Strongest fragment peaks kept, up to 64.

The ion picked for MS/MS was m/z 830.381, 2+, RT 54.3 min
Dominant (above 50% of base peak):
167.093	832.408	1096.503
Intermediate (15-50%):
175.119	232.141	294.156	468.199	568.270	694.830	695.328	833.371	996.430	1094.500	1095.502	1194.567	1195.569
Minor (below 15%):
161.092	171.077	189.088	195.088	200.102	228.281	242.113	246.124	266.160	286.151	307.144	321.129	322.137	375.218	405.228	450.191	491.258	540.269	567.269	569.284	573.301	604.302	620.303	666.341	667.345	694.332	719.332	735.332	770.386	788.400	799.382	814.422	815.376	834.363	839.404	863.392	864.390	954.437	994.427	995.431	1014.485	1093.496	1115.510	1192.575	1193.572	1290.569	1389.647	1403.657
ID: SWH[+57.0215]VVMQDESTQR
Estimated confidence: moderate
What each peak is:
175.119 y1
491.258 y4
620.303 y5
735.332 y6
863.392 y7
994.427 y8
1093.496 y9
1192.575 y10
468.199 b3
567.269 b4
666.341 b5
286.151 y2-NH3
450.191 b3-H2O
246.124 a2

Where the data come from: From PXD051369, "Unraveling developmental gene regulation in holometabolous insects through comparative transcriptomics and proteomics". The sample under study is from Bombyx mori. The sample: material: whole animal; time: egg, freshly laid (white); stage: egg. Digested with trypsin. Run on Orbitrap Exploris 480, fragmented with HCD.